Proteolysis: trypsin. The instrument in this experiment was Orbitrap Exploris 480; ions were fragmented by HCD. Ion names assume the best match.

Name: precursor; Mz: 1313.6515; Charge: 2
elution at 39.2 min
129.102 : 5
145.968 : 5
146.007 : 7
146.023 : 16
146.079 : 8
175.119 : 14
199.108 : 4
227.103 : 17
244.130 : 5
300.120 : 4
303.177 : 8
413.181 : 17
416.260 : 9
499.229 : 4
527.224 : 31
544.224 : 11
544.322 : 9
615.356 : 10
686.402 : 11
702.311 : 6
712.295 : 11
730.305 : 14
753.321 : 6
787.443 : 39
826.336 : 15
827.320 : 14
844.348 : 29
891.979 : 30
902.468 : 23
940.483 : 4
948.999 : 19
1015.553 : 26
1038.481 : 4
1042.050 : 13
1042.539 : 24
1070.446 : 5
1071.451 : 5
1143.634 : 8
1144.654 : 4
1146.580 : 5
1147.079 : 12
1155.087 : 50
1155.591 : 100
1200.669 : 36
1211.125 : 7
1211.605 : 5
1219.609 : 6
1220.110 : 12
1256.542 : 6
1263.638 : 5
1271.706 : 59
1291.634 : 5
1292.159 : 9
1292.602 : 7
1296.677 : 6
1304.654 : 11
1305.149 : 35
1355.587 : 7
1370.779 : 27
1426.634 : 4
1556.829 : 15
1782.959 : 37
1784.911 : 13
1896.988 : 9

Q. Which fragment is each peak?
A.
  175.119 y1
  199.108 int EP-CO
  227.103 int EP
  244.130 int TAA
  300.120 b3-H2O
  303.177 y2
  413.181 int PEW
  416.260 y3
  527.224 int PEWN
  544.224 b5
  544.322 y4
  615.356 y5
  686.402 y6
  702.311 a6
  712.295 b6-H2O
  730.305 b6
  753.321 int PEWNPE
  787.443 y7
  826.336 b7-H2O
  827.320 b7-NH3
  844.348 b7
  891.979 y16^2
  902.468 y8
  940.483 y17-NH3^2
  948.999 y17^2
  1015.553 y9
  1042.050 y18^2
  1070.446 b9
  1071.451 b9 iso1
  1143.634 y10
  1146.580 y20-NH3^2
  1147.079 y20-NH3^2 iso1
  1155.087 y20^2
  1155.591 y20^2 iso1
  1200.669 y11
  1219.609 y21^2
  1220.110 y21^2 iso1
  1271.706 y12
  1304.654 prec-H2O^2
  1305.149 prec-NH3^2
  1355.587 b11
  1370.779 y13
  1426.634 b12
  1782.959 y16
  1896.988 y17

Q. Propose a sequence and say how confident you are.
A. TSEPEWNPEWVAGKLDTAAQLQR (almost certain)

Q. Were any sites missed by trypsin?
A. Uncut after K14; total 1.

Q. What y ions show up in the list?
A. y1, y2, y3, y4, y5, y6, y7, y8, y9, y10, y11, y12, y13, y16, y17, y18, y20 and y21.